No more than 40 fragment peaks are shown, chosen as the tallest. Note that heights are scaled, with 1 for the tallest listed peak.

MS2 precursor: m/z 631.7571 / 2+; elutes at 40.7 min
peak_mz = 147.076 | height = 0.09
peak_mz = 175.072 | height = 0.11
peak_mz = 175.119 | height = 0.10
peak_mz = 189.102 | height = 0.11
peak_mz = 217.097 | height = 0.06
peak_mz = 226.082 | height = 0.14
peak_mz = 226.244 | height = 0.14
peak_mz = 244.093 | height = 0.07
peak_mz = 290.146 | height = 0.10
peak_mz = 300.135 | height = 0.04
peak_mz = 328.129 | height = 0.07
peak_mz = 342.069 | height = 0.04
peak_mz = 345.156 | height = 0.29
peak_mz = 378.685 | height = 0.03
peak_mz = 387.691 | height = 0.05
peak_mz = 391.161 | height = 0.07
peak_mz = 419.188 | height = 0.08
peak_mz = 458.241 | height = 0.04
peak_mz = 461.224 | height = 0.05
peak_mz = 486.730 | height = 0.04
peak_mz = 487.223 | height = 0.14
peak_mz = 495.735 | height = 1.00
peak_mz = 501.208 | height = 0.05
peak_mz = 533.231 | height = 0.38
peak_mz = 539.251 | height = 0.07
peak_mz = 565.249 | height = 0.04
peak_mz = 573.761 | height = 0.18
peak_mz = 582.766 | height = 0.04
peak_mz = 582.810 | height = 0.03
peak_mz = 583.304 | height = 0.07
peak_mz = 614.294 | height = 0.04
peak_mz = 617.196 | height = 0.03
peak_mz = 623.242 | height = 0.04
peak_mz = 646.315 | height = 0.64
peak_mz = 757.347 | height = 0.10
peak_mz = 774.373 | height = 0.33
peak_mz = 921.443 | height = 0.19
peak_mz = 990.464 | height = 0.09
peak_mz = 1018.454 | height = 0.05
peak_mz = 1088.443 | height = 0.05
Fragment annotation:
y1 +R: 175.119
y2 +D: 290.146
y3 +E: 419.188
y4 +N: 533.231
y5 +L: 646.315
y6 +Q: 774.373
y6^2: 387.691
y7 +F: 921.443
y7^2: 461.224
y8 +S[+79.9663]: 1088.443
b2 +SS: 175.072
b3 +S[+79.9663]: 342.069
b5 +FQ: 617.196
y6-NH3: 757.347
y6-H2O^2: 378.685
y8-H3PO4: 990.464
y8-H3PO4^2: 495.735
y9-H3PO4^2: 539.251
b3-H3PO4: 244.093
b4-H3PO4: 391.161
a2: 147.076
prec-H3PO4^2: 582.766
prec-NH3^2: 623.242
Leading candidate: SSS[+79.9663]FQLNEDR, probability 99%
Mods: phosphorylation on S3 | Elemental formula: C48H76N15O23P | Error: +1.6 ppm | Explained intensity: 71% | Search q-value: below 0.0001 | Measured neutral mass: 1261.500 Da

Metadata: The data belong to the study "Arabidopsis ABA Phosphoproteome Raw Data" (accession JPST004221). The sample analysed here came from Arabidopsis thaliana. The sample: strain: Col-0; genotype: wild type; material: root; treatment: abscisic acid (ABA); dose: 50 µM; time: 0 min; extract: phosphopeptide enrichment (HAMMOC). Digestion enzyme: trypsin. Instrument used: Q Exactive. Fragmentation used: HCD.